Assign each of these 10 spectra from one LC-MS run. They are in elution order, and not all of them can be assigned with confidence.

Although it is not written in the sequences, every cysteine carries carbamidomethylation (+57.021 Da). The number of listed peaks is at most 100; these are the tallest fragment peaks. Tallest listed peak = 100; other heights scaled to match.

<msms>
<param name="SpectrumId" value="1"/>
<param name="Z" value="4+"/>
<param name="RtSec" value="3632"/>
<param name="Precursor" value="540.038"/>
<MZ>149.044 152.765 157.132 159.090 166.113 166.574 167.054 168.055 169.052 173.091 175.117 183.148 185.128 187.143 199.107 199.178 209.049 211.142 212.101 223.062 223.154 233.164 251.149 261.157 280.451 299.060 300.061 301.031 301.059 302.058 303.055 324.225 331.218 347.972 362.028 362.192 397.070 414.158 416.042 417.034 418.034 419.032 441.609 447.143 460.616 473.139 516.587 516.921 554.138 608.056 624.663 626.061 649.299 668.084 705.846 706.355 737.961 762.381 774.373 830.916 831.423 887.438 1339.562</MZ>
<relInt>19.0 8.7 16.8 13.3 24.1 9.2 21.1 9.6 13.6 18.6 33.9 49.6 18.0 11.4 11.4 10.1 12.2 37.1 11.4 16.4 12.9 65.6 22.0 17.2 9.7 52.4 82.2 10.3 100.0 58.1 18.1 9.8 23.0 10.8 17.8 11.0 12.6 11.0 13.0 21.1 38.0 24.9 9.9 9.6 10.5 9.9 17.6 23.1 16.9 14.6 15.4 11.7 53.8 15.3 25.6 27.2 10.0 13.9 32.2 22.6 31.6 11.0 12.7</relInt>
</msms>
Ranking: {"ATLPLLHLLQHCSEPDRR isolated at M+1": "90%"}
Fragment annotation:
y1 175.117
y2 331.218
y2++ 166.113
y10++ 649.299
y11++ 705.846
y12++ 774.373
y12+++ 516.587
y13++ 830.916
b2 173.091
y12+++ M+1 516.921
y13++ M+1 831.423

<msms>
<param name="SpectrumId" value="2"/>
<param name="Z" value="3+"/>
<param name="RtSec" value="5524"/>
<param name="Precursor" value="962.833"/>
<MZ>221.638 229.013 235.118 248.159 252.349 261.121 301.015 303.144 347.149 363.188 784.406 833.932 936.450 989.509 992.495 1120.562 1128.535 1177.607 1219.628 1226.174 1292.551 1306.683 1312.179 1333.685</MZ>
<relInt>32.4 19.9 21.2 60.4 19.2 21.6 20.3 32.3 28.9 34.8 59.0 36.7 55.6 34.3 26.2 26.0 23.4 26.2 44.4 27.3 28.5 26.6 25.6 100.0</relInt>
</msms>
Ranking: {"YRPGTFVDVIGQPHVVQTLMNAVDTK isolated at M+1": "90%"}
Fragment annotation:
y2 248.159
y3 363.188
y9 992.495
y10 1120.562
y11 1219.628
b8 936.450
b12 1333.685
b14++ 784.406
b15++ 833.932
b2-NH3 303.144
b18-NH3++ 989.509
int PH 235.118

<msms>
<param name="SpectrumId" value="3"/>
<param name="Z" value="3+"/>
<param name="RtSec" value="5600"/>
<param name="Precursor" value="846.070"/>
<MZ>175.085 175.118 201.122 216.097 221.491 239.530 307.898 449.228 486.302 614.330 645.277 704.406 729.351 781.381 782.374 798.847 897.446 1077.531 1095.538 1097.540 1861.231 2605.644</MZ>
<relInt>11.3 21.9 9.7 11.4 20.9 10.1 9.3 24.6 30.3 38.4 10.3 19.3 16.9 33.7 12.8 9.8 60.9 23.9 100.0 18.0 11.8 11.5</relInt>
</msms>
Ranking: {"LALSNGMEM[+15.9949]GGFSQPTPADYLYR isolated at M+2": "25%", "LALSNGM[+15.9949]EMGGFSQPTPADYLYR isolated at M+2": "25%", "LALSN[+0.9840]GM[+15.9949]EMGGFSQPTPADYLYR isolated at M+1": "5%"}
Fragment annotation (best match):
y1 175.118
y4 614.330
y5 729.351
y7 897.446
y7++ 449.228
y9 1095.538
y6-H2O 782.374
y9-H2O 1077.531
int LS 201.122
int SQ 216.097

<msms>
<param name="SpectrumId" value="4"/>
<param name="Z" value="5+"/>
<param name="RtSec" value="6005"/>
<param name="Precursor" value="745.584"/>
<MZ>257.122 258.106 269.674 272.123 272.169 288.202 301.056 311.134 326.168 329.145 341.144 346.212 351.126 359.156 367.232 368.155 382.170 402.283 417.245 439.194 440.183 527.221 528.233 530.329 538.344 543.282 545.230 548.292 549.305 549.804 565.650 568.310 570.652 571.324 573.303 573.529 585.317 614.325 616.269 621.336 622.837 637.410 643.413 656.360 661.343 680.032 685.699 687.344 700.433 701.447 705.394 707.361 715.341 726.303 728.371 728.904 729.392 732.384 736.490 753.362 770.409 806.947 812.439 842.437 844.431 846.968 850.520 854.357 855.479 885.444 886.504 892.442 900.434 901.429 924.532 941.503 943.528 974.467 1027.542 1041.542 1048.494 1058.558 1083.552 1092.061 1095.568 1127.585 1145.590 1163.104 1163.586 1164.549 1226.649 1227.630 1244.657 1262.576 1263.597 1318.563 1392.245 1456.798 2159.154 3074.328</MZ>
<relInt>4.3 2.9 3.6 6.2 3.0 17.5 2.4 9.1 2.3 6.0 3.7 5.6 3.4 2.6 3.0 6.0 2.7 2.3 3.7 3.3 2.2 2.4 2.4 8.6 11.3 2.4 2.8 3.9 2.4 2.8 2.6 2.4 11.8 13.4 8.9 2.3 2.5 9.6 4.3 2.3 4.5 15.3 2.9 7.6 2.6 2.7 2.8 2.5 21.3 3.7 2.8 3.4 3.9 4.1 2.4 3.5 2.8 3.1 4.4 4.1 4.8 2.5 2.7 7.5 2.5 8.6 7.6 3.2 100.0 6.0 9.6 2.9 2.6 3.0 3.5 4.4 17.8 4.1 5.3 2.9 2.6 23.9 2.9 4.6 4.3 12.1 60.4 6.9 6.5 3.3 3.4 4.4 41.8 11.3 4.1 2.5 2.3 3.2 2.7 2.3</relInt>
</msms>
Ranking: {"LLAEASAWVAEQQAAEQTDPRPYFAQNVVHLLR isolated at M+2": "70%", "LLAEASAWVAEQQ[+0.9840]AAEQTDPRPYFAQNVVHLLR isolated at M+1": "25%"}
Fragment annotation (best match):
y2 288.202
y4 538.344
y4++ 269.674
y5 637.410
y6 736.490
y7 850.520
y12 1456.798
y12++ 728.904
y13++ 806.947
y14++ 855.479
y14+++ 570.652
y17++ 1027.542
y18++ 1092.061
y18+++ 728.371
y19++ 1127.585
y20++ 1163.104
b6 585.317
b7 656.360
b8 842.437
b9 941.503
b23++ 1263.597
y7-NH3++ 417.245
y14-NH3++ 846.968
y18-NH3++ 1083.552
int QQ 257.122
int EQ 258.106
int AEA 272.123
int AEQ-H2O 311.134
int AEQ 329.145
int EQT-H2O 341.144
int EQT 359.156
int PRPYF 661.343

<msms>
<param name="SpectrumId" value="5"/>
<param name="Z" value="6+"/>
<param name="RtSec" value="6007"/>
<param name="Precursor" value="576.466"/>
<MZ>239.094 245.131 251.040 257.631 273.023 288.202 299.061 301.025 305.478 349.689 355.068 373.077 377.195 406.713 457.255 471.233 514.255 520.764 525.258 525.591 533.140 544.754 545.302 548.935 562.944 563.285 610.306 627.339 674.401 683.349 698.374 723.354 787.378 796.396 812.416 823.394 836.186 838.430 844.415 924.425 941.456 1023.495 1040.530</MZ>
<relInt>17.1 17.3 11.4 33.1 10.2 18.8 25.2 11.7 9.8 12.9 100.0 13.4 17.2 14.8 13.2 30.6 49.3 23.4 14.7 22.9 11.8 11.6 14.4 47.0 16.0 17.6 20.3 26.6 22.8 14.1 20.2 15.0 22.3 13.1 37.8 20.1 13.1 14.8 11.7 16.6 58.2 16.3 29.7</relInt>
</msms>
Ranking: {"IAAPTRPISADTTHMHQLMLNLVENALHAMR isolated at M+1": "85%"}
Fragment annotation:
y3 377.195
y4 514.255
y4++ 257.631
y5 627.339
y6 698.374
y6++ 349.689
y7 812.416
y7++ 406.713
y8 941.456
y8++ 471.233
y9 1040.530
y9++ 520.764
b17+++ 610.306
y8-NH3 924.425
y9-NH3 1023.495
int LM 245.131

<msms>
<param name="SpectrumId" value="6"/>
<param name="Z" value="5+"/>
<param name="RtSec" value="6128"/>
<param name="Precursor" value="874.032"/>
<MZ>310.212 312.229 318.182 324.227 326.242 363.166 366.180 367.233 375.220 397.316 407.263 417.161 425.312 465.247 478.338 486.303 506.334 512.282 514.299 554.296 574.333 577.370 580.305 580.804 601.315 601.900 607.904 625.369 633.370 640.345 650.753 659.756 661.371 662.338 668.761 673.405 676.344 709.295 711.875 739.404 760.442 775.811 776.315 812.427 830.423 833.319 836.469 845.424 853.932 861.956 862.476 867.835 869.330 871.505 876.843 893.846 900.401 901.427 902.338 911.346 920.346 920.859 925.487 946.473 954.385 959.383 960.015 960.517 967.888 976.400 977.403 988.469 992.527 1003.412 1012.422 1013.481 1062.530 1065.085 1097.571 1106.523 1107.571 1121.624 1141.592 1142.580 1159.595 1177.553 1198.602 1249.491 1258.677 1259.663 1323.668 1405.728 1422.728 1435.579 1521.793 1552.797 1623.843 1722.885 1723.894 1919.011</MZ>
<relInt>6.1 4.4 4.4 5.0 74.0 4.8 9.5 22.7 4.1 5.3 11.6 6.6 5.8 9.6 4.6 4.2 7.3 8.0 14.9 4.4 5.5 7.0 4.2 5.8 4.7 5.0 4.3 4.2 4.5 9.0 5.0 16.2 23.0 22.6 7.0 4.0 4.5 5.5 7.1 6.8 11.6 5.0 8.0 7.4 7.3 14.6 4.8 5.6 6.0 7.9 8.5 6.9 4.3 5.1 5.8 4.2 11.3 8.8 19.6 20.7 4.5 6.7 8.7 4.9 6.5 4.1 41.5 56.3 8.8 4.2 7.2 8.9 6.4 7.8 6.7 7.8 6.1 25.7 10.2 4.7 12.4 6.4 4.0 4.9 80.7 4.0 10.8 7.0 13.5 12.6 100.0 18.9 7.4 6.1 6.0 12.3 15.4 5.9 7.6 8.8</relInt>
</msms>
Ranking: {"YAQTGAHCSGSESVDDSSLAVLPIPVVAFFVPHWNLHDIK isolated at M+2": "99%"}
Fragment annotation:
y3 375.220
y4 512.282
y5 625.369
y6 739.404
y7 925.487
y8 1062.530
y9 1159.595
y9++ 580.305
y10 1258.677
y11 1405.728
y12 1552.797
y13 1623.843
y13++ 812.427
y14 1722.885
y14++ 861.956
y16 1919.011
y16++ 960.015
y16+++ 640.345
y18++ 1065.085
y19++ 1121.624
y23+++ 871.505
b3 363.166
b9 976.400
b12 1249.491
b13++ 668.761
b14 1435.579
b15++ 775.811
b16++ 833.319
b17++ 876.843
b18++ 920.346
b20++ 1012.422
y9-H2O 1141.592
y9-NH3 1142.580
b9-NH3 959.383
b13-H2O++ 659.756
b14-H2O++ 709.295
b17-H2O++ 867.835
b18-H2O++ 911.346
b19-H2O++ 967.888
b20-H2O++ 1003.412
int VLP 310.212
int VAF 318.182
int LPI 324.227
int AFF 366.180
int PVVA 367.233
int PIPV 407.263
int SVDD 417.161
int VAFF 465.247
int PIPVV 506.334
int PVVAF 514.299
int PIPVVA 577.370
int PVVAFF 661.371
y9++ M+1 580.804
b15++ M+1 776.315
y16++ M+1 960.517
b9 M+1 977.403
y14 M+1 1723.894

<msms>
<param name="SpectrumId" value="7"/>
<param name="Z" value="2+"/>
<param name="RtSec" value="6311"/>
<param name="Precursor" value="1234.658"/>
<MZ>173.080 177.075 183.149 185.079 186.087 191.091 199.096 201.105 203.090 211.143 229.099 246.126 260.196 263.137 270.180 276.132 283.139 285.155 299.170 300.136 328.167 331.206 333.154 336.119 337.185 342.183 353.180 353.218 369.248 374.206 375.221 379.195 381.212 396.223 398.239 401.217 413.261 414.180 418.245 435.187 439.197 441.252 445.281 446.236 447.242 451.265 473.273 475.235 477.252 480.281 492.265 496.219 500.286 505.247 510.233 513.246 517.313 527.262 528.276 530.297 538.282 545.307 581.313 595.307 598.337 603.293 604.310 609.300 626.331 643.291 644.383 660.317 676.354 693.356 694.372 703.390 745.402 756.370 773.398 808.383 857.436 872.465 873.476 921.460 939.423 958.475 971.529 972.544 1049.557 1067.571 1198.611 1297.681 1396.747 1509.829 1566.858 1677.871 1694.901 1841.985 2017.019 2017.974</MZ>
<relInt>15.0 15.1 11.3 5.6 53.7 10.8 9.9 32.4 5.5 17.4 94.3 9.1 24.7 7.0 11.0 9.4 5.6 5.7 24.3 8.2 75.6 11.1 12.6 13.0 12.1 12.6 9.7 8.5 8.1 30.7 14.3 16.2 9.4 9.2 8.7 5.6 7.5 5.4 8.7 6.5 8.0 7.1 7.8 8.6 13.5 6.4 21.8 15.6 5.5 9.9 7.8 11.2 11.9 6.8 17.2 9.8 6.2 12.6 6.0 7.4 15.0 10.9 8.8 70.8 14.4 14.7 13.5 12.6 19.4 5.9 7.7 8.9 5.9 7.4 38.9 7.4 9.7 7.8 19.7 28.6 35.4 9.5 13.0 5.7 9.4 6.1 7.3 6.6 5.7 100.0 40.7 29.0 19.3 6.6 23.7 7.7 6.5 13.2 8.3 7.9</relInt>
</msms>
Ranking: {"ANLPMVFQGLVVMPLYVGYDLK isolated at M+1": "99%"}
Fragment annotation:
y2 260.196
y3 375.221
y4 538.282
y5 595.307
y6 694.372
y7 857.436
y9 1067.571
y10 1198.611
y11 1297.681
y12 1396.747
y13 1509.829
y14 1566.858
y15 1694.901
y16 1841.985
b2 186.087
b3 299.170
b4 396.223
b5 527.262
b6 626.331
b7 773.398
b9 958.475
y9-H2O 1049.557
y15-NH3 1677.871
b4-NH3 379.195
b5-NH3 510.233
b6-NH3 609.300
b7-NH3 756.370
a6 598.337
a7 745.402
int LP-CO 183.149
int PM-CO 201.105
int LP 211.143
int PM 229.099
int YV 263.137
int GLV 270.180
int FQ 276.132
int PMV 328.167
int FQG 333.154
int GYD 336.119
int LPM 342.183
int GLVV 369.248
int PLY 374.206
int QGLV 398.239
int VGYD 435.187
int LPMV 441.252
int FQGL 446.236
int PLYV 473.273
int PMVF 475.235
int MPLY 505.247
int PLYVG 530.297
int PMVFQ 603.293
int PMVFQG 660.317
int PLYVGY 693.356

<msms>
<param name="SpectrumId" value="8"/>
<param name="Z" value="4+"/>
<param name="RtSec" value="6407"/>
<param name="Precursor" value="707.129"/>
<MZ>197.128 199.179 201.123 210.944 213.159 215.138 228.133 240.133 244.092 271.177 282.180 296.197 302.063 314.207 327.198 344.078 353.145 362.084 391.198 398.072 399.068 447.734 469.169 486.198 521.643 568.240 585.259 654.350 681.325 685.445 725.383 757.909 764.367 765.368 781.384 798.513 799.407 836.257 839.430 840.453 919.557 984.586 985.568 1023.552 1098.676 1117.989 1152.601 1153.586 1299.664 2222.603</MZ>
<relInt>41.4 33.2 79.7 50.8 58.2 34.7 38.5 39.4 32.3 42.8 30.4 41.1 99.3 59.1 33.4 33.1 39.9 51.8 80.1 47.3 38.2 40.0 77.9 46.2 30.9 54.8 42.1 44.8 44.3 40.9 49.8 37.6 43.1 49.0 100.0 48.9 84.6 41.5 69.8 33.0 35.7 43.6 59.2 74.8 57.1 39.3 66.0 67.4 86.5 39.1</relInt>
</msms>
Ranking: {"QNAGDVLTIVAAGVTLFEALNAHEQLK isolated at M+3": "90%"}
Fragment annotation:
y5 654.350
y6 725.383
y7 839.430
y9 1023.552
y10 1152.601
y11 1299.664
b5 486.198
b6 585.259
b8 799.407
b23++ 1153.586
b5-NH3 469.169
b6-NH3 568.240
b7-NH3 681.325
b8-H2O 781.384
int AGV 228.133
int AGD 244.092
int VLT-H2O 296.197
int VLT 314.207

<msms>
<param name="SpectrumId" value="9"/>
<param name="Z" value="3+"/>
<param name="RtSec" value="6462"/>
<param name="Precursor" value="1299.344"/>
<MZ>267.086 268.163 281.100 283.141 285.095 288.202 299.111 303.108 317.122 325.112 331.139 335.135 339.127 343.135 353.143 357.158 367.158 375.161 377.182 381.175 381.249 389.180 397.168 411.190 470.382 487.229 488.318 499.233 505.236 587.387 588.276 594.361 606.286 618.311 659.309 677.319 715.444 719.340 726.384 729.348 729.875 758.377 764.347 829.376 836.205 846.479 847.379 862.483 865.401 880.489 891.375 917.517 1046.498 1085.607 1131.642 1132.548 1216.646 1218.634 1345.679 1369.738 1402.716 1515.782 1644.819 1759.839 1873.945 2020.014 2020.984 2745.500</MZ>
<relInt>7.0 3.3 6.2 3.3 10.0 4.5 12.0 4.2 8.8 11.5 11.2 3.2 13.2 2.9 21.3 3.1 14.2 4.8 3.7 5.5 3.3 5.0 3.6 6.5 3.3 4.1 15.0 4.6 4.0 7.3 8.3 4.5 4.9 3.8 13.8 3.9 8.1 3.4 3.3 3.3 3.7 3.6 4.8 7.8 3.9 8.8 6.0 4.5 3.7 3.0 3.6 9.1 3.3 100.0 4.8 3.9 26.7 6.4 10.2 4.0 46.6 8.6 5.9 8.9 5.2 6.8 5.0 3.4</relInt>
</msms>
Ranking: {"GAFTGATASTP[+15.9949]GLIAAAAGGTLFLDELGEMPAAMQVSLLR isolated at M+3": "90%"}
Fragment annotation:
y2 288.202
y4 488.318
y5 587.387
y6 715.444
y7 846.479
y8 917.517
y10 1085.607
y11 1216.646
y12 1345.679
y13 1402.716
y14 1515.782
y15 1644.819
y16 1759.839
y18 2020.014
b4 377.182
b6 505.236
b7 606.286
b8 677.319
b9 764.347
b10 865.401
b22 1873.945
b23 2020.984
b6-H2O 487.229
b7-H2O 588.276
b8-H2O 659.309
b10-H2O 847.379
int AMQ 331.139
int PAAMQ 499.233

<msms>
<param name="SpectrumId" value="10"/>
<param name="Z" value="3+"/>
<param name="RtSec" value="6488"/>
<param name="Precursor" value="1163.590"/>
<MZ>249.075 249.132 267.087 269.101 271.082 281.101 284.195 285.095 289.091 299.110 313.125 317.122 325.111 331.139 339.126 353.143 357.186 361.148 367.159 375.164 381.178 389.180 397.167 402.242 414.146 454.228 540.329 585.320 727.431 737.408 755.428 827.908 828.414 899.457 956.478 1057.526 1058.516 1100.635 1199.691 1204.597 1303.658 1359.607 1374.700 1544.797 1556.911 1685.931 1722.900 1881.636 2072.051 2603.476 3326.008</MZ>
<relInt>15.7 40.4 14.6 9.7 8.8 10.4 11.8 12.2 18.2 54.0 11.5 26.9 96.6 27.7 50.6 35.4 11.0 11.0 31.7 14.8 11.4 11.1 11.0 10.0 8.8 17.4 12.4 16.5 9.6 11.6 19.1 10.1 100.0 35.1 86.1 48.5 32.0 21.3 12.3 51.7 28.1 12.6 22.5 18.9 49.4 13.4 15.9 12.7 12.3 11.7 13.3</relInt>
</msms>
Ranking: {"DGVSLLGIGDMGIGNTTAASALVAVFTGAPAEEVAGR isolated at M+1": "80%", "DGVSLLGIGDMGIGN[+0.9840]TTAASALVAVFTGAPAEEVAGR": "10%"}
Fragment annotation (best match):
y4 402.242
y8 828.414
y9 899.457
y10 956.478
y11 1057.526
y12 1204.597
y13 1303.658
y14 1374.700
b6 585.320
b8 755.428
b11 1058.516
y7-H2O++ 357.186
y22-NH3 2072.051
b5-H2O 454.228
a8 727.431
int LLG 284.195

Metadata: Sample organism: Nitrospira moscoviensis. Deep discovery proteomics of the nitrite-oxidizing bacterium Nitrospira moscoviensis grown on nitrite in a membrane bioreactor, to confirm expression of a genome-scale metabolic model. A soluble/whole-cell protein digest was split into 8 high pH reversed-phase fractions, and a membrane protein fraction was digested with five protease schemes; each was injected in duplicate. Sample details: run type: fraction series; strain: M-1; genome: NZ_CP011801.1; material: cells; medium: NOB mineral salts medium with nitrite; setting: membrane bioreactor, steady state; extract: soluble protein fraction, high pH reversed-phase fractionated; fraction: high pH fraction 8. The proteins underwent trypsin digestion. The data come from Q Exactive.